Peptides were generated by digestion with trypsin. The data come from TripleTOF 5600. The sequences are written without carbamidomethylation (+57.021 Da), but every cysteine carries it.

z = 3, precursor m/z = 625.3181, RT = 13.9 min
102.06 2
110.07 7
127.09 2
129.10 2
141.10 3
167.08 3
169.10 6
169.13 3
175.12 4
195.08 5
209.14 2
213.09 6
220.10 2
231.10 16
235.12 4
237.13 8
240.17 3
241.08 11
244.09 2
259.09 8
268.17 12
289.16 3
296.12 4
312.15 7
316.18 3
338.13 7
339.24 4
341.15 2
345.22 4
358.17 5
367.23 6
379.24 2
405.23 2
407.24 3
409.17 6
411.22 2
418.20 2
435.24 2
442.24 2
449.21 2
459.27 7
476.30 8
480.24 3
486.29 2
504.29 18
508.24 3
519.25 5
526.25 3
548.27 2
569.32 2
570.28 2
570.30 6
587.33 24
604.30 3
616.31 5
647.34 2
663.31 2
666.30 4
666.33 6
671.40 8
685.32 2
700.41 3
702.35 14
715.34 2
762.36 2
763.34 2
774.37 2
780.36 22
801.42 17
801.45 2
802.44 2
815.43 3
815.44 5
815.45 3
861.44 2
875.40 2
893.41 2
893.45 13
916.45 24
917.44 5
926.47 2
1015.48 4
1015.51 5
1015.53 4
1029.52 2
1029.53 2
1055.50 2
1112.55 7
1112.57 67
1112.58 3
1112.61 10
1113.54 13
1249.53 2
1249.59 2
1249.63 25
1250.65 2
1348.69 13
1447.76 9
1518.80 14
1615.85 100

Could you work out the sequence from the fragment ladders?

For precursor m/z 625.3181 and charge 3+: neutral mass 1872.932 Da.

Stepping through the y ions from the C-terminus, beginning from water plus a proton (19.018):
y1 175.12: +156.10 = R
y3 345.22: +170.10 = a mass that would fit A + V, or G + L/I
y4 459.27: +114.05 = N
y5 587.33: +128.06 = Q
y6 702.35: +115.02 = D
y7 801.42: +99.07 = V
y8 916.45: +115.03 = D
y9 1015.51: +99.06 = V
y10 1112.57: +97.06 = P
y11 1249.63: +137.06 = H
y12 1348.69: +99.06 = V
y13 1447.76: +99.07 = V
y14 1518.80: +71.04 = A
y15 1615.85: +97.05 = P
Interval from the last y ion to the full peptide (MH+): 258.09 = perhaps E + E

b series from the N-terminal end, starting value H+ (1.007):
b2 259.09: +258.08 = perhaps E + E
b ion 526.25: +267.16 = an unread stretch

The steps fix [gap 258.08]PAVVHPVDVDQN[gap 170.10]R, where a mass stands for residues that they leave open.

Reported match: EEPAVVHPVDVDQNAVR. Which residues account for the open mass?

Gap 258.08 -> EE (258.085)
Gap 170.10 -> AV (170.106)
Whole peptide: calculated 1872.933 Da, measured 1872.932.

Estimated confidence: 99%
Peak labels: 1615.85 is y15, 1112.57 is y10, 1249.63 is y11, 916.45 is y8, 587.33 is y5, 504.29 is internal-PAVVH, 801.42 is y7, 231.10 is a2, 1518.80 is y14, 702.35 is y6, 1348.69 is y12, 268.17 is internal-PAV, 241.08 is b2-18, 1447.76 is y13, 237.13 is internal-VH, 259.09 is b2, 338.13 is b3-18, 459.27 is y4, 110.07 is imm(H), 312.15 is internal-PVD, 666.33 is y12-17^2, 169.10 is internal-PA, 367.23 is internal-PAVV, 409.17 is b4-18, 570.30 is y5-17, 1015.51 is y9, 616.31 is y11-18^2, 175.12 is y1, 345.22 is y3, 235.12 is internal-HP, 526.25 is b5, 141.10 is internal-PA-28, 508.24 is b5-18, 407.24 is internal-AVVH, 102.06 is a1, 442.24 is y4-17, 1055.50 is b10-18, 449.21 is internal-HPVD, 685.32 is y6-17, 411.22 is internal-PVDV, 548.27 is y10-17^2, 244.09 is internal-DQ